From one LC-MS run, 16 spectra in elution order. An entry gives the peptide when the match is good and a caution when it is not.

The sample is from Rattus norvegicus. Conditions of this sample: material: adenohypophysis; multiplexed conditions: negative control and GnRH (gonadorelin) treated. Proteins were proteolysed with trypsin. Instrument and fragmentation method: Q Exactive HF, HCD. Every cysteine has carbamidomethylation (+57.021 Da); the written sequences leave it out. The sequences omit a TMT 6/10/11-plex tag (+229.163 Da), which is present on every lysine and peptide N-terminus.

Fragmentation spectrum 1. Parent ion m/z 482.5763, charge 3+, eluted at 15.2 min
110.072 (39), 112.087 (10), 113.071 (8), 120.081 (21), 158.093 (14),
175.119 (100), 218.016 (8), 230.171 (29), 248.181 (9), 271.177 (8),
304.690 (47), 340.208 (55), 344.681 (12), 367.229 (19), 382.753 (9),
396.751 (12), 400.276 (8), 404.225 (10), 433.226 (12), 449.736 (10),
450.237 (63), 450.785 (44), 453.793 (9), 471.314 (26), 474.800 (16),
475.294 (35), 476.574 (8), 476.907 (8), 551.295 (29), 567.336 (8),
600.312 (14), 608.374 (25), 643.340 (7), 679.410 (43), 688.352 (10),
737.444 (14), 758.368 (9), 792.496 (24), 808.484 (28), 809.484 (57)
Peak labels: 175.119 (y1), 404.225 (y3), 551.295 (y4), 688.352 (y5), 344.681 (y5^2+), 367.229 (b1), 643.340 (b3), 758.368 (b4), 158.093 (y1-NH3), 476.574 (parent-H2O^3+), 110.072 (immonium H), 112.087 (immonium R-NH3), 120.081 (immonium F), 230.171 (whole tag), 476.907 (parent-H2O^3+ isotope)
Call: HFEN(+0.98)HFQTR 99%

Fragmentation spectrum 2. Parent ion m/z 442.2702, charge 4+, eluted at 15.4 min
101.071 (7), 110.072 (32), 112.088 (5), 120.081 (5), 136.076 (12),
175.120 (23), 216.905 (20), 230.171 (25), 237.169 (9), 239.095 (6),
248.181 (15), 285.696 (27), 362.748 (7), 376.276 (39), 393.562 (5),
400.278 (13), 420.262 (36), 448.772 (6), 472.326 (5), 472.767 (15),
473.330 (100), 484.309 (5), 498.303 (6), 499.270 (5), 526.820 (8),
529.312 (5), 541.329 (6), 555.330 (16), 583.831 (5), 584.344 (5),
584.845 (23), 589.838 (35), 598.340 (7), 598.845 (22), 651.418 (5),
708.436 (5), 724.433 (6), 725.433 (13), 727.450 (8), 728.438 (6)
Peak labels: 376.276 (y1), 473.330 (y2), 237.169 (y2^2+), 285.696 (y3^2+), 362.748 (b2^2+), 420.262 (b3^2+), 448.772 (b4^2+), 498.303 (b5^2+), 526.820 (b6^2+), 555.330 (b7^2+), 598.845 (b8^2+), 589.838 (b8-H2O^2+), 110.072 (immonium H), 230.171 (whole tag)
Call: KHN(+0.98)GVGGSPPK 99%

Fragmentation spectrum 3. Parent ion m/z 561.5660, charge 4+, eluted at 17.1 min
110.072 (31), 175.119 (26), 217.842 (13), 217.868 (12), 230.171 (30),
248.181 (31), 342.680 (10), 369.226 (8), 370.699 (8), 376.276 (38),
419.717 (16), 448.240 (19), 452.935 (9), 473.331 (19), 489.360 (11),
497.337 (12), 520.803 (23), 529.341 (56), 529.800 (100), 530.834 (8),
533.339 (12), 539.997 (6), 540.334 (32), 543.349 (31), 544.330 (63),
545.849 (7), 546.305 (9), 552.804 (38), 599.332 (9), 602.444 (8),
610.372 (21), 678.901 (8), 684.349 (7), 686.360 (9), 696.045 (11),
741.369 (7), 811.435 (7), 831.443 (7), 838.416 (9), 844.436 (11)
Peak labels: 376.276 (y1), 545.849 (y5^2+), 610.372 (y6^2+), 678.901 (y7^2+), 452.935 (y7^3+), 546.305 (b3), 370.699 (b5^2+), 110.072 (immonium H), 230.171 (whole tag)
Call: NTTHGFHEEEVKK 99%

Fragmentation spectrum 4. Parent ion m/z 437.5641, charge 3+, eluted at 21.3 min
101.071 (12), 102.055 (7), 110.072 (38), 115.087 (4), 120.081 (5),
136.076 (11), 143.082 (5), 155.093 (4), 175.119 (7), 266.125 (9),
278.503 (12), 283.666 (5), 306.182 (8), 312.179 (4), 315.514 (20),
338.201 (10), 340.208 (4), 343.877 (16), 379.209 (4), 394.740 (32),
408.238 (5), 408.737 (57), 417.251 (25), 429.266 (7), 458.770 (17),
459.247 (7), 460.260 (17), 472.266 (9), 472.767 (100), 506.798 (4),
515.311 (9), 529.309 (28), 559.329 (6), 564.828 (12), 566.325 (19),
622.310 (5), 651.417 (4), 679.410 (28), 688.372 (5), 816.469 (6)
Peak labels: 175.119 (y1), 312.179 (y2), 459.247 (y3), 622.310 (y4), 460.260 (b2), 559.329 (b3), 688.372 (b4), 102.055 (immonium E), 110.072 (immonium H), 120.081 (immonium F), 136.076 (immonium Y)
Call: TEVEYFHR selected as M+1 90%

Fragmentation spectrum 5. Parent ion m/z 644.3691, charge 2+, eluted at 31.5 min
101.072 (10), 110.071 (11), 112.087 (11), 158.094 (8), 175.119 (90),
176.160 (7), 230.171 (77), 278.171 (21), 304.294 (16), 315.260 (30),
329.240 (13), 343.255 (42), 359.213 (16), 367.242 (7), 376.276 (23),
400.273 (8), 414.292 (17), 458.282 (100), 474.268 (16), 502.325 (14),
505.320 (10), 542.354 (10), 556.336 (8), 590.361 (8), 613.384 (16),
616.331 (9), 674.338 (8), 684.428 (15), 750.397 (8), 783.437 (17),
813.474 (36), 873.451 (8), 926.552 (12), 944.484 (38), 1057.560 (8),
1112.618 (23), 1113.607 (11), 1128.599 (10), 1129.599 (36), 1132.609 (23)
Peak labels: 175.119 (y1), 474.268 (y4), 873.451 (y8), 944.484 (y9), 343.255 (b1), 414.292 (b2), 542.354 (b3), 613.384 (b4), 684.428 (b5), 813.474 (b6), 926.552 (b7), 1112.618 (b9), 158.094 (y1-NH3), 315.260 (a1), 101.072 (immonium Q), 112.087 (immonium R-NH3), 230.171 (whole tag)
Call: IAQAAELADR selected as M+1 99%

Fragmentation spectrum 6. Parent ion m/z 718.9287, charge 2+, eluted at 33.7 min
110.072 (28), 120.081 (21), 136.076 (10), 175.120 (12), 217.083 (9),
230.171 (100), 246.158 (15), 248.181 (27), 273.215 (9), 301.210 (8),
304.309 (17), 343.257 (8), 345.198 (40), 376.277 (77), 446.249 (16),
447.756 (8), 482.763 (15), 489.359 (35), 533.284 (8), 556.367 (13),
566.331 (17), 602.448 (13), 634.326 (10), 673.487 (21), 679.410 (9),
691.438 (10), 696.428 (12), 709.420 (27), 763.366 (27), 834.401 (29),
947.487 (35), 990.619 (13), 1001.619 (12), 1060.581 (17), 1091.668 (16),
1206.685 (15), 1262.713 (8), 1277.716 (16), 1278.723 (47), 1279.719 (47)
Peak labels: 376.277 (y1), 489.359 (y2), 602.448 (y3), 673.487 (y4), 990.619 (y7), 1091.668 (y8), 345.198 (b1), 446.249 (b2), 533.284 (b3), 634.326 (b4), 763.366 (b5), 834.401 (b6), 947.487 (b7), 1060.581 (b8), 709.420 (parent-H2O^2+), 230.171 (whole tag)
Call: DTSTEALLK selected as M+1 99%

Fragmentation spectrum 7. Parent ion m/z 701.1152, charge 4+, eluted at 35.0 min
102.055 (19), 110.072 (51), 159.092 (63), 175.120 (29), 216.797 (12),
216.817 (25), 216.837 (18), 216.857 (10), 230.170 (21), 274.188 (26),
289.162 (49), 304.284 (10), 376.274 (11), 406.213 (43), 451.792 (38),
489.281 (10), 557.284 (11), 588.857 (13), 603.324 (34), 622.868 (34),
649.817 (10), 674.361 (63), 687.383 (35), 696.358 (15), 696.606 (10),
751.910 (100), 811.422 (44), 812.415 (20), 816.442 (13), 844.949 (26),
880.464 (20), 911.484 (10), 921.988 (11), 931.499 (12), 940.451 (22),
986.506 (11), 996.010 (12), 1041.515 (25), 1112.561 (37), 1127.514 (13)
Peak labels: 175.120 (y1), 489.281 (y4), 603.324 (y5), 674.361 (y6), 811.422 (y7), 406.213 (y7^2+), 940.451 (y8), 1041.515 (y9), 1112.561 (y10), 649.817 (y11^2+), 451.792 (b4^2+), 622.868 (b7^2+), 687.383 (b8^2+), 751.910 (b9^2+), 844.949 (b10^2+), 880.464 (b11^2+), 921.988 (b12-H2O^2+), 986.506 (b13-H2O^2+), 696.358 (parent-H2O^4+), 696.606 (parent-NH3^4+), 102.055 (immonium E), 110.072 (immonium H), 159.092 (immonium W), 230.170 (whole tag)
Call: SKLDNLDEEWATEHANQVSR selected as M+1 99%

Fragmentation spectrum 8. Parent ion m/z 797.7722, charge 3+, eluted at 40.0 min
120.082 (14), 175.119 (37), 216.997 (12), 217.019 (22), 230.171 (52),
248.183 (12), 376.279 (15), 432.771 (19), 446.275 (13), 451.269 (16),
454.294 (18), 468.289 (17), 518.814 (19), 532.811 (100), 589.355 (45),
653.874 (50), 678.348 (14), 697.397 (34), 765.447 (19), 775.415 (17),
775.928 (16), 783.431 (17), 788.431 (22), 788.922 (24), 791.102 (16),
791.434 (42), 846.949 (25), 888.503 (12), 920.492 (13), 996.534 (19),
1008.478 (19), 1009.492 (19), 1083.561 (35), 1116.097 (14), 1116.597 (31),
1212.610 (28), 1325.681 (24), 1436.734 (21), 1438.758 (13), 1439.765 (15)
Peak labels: 175.119 (y1), 451.269 (y3), 697.397 (y5), 996.534 (y8), 1083.561 (y9), 1212.610 (y10), 1325.681 (y11), 432.771 (b3^2+), 468.289 (b4^2+), 532.811 (b5^2+), 589.355 (b6^2+), 653.874 (b7^2+), 846.949 (b11^2+), 920.492 (b12^2+), 1436.734 (y12-H2O), 791.102 (parent-H2O^3+), 791.434 (parent-NH3^3+), 120.082 (immonium F), 230.171 (whole tag)
Call: KYNAELESGNQFVLYR selected as M+2 99%

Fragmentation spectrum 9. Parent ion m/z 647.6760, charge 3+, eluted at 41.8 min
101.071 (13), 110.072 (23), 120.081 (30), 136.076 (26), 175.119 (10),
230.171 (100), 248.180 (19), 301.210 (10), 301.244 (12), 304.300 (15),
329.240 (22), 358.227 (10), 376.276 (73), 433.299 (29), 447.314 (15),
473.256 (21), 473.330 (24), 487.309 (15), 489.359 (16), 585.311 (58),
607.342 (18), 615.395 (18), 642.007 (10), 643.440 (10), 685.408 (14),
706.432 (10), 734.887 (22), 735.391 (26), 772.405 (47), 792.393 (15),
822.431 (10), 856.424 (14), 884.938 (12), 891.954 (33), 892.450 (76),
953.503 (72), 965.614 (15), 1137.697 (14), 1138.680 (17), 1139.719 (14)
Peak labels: -
Call: unidentified

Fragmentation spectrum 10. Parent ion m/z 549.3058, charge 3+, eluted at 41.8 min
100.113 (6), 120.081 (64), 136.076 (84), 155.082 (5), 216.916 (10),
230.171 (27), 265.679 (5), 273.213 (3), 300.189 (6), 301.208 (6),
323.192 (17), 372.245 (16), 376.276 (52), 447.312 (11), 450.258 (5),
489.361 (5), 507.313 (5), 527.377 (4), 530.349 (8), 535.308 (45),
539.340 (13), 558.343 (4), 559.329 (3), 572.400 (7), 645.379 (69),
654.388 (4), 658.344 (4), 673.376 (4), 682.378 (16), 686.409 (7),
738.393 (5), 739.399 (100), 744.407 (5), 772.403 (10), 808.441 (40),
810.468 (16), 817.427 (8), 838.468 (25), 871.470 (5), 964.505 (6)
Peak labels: 376.276 (y1), 447.312 (y2), 530.349 (y3), 265.679 (y3^2+), 645.379 (y4), 323.192 (y4^2+), 808.441 (y5), 301.208 (b1), 372.245 (b2), 535.308 (b3), 682.378 (b4), 739.399 (b5), 838.468 (b6), 273.213 (a1), 507.313 (a3), 810.468 (a6), 155.082 (internal-T(-18.01)A), 120.081 (immonium F), 136.076 (immonium Y), 230.171 (whole tag)
Call: AAYFGVYDT(-18.01)AK 85%

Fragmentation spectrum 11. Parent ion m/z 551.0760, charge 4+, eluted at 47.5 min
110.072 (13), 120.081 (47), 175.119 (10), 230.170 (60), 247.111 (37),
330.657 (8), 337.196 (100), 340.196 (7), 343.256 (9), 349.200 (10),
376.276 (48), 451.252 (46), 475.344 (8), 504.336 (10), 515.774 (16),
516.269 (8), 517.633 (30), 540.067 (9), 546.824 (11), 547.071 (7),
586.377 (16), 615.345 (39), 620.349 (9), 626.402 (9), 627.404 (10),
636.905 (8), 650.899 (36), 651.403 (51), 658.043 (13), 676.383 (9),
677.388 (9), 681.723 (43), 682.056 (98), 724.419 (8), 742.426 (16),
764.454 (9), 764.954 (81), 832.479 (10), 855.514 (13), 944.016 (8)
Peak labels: 376.276 (y1), 504.336 (y2), 651.403 (y3), 451.252 (y5^2+), 515.774 (y6^2+), 620.349 (y11^3+), 343.256 (b1), 586.377 (b6^2+), 650.899 (b7^2+), 546.824 (parent-NH3^4+), 120.081 (immonium F), 230.170 (whole tag), 547.071 (parent-NH3^4+ isotope)
Call: LQTLKEELDFQK with a sodium ion in place of a proton (+21.982 Da); the site is not settled 90%

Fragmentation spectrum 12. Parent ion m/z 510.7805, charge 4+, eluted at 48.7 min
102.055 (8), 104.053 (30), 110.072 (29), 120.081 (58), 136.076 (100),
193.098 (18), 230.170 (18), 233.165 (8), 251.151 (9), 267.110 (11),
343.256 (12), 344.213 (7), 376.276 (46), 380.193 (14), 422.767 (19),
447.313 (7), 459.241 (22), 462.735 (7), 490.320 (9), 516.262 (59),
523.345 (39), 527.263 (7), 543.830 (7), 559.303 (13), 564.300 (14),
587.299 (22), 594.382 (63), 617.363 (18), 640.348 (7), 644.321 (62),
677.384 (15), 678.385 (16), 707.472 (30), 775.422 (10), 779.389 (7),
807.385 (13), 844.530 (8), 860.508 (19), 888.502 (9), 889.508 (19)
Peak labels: 376.276 (y1), 523.345 (y2), 594.382 (y3), 707.472 (y4), 844.530 (y5), 422.767 (y5^2+), 543.830 (y7^2+), 617.363 (y8^2+), 344.213 (b1), 459.241 (b2), 516.262 (b3), 587.299 (b4), 644.321 (b5), 807.385 (b6), 559.303 (a4), 779.389 (a6), 251.151 (internal-HL), 267.110 (internal-EH), 380.193 (internal-LEH), 527.263 (internal-FLEH), 102.055 (immonium E), 110.072 (immonium H), 120.081 (immonium F), 136.076 (immonium Y), 230.170 (whole tag)
Call: NN(+0.98)GAGYFLEHLAFK 98%

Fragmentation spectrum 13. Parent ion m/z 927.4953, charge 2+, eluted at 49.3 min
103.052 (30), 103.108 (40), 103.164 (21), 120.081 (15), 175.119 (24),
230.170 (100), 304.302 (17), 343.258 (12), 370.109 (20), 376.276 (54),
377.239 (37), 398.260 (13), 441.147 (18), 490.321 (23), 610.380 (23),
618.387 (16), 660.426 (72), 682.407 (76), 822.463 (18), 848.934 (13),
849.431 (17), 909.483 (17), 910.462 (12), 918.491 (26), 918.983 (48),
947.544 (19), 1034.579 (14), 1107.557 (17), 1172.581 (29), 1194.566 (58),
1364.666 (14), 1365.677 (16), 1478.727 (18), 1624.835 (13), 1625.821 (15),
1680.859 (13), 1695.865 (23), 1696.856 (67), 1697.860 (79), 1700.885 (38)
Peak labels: 376.276 (y1), 660.426 (y4), 1107.557 (y7), 1364.666 (y9), 377.239 (b1), 490.321 (b2), 618.387 (b3), 1194.566 (b7), 1478.727 (b10), 918.491 (parent-H2O^2+), 918.983 (parent-NH3^2+), 120.081 (immonium F), 230.170 (whole tag), 1365.677 (y9 isotope)
Call: FLQEYFDGNLK with a sodium ion in place of a proton (+21.982 Da) (unlocalised) 90%

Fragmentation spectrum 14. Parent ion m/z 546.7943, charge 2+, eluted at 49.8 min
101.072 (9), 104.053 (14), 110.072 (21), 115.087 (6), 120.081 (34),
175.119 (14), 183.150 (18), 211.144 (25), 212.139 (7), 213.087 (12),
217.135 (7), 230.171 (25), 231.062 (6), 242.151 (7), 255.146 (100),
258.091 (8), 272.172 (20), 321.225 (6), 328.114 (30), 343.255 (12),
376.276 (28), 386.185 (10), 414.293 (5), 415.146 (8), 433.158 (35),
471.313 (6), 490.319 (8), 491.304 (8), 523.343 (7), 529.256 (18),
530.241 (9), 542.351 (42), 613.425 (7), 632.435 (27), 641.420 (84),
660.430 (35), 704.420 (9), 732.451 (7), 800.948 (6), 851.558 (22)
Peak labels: 433.158 (y4), 343.255 (b1), 490.319 (b2), 660.430 (b4), 415.146 (y4-H2O), 632.435 (a4), 120.081 (immonium F), 230.171 (whole tag)
Call: LFGLPN(+0.98)DS 35%

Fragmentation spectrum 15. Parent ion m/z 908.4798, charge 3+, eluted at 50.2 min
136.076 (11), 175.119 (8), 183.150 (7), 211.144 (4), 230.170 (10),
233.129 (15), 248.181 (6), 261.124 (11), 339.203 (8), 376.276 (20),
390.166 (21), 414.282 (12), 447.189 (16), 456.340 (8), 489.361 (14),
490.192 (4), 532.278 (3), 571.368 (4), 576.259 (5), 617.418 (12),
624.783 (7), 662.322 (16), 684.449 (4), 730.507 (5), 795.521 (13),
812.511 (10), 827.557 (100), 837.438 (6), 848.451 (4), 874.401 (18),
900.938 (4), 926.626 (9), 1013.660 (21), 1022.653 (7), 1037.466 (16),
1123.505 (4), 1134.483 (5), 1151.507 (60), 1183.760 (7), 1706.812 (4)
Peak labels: 376.276 (y1), 489.361 (y2), 617.418 (y3), 730.507 (y4), 827.557 (y5), 414.282 (y5^2+), 926.626 (y6), 1013.660 (y7), 1183.760 (y9), 662.322 (b4), 874.401 (b6), 1037.466 (b7), 1151.507 (b8), 1134.483 (b8-NH3), 183.150 (internal-PL-CO), 211.144 (internal-PL), 233.129 (internal-PY-CO), 261.124 (internal-PY), 339.203 (internal-PLQ), 390.166 (internal-PYQ(+0.98)), 447.189 (internal-PYQ(+0.98)G), 490.192 (internal-PDYN), 136.076 (immonium Y), 230.170 (whole tag)
Call: EESSPDYNPYQ(+0.98)GISVPLQLK 85%; alternatively EESSPDYNPYQGISVPLQLK selected as M+1 10%
Deamidation and a 13C precursor both add about 1 Da.

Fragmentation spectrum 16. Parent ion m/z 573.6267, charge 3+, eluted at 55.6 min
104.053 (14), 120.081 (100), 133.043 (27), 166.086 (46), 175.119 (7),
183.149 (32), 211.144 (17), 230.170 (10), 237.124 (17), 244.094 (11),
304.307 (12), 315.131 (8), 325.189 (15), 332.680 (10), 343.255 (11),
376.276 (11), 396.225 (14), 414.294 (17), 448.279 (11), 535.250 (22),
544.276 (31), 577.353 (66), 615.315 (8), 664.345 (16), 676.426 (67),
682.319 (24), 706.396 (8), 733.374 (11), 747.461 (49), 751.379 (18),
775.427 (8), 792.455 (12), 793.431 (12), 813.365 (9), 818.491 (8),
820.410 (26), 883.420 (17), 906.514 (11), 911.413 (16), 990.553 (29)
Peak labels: 175.119 (y1), 535.250 (y5), 682.319 (y6), 813.365 (y7), 343.255 (b1), 706.396 (b4), 793.431 (b5), 906.514 (b6), 775.427 (b5-H2O), 104.053 (immonium M), 120.081 (immonium F), 230.170 (whole tag)
Call: IFTN(+0.98)SLMFGTSDR 95%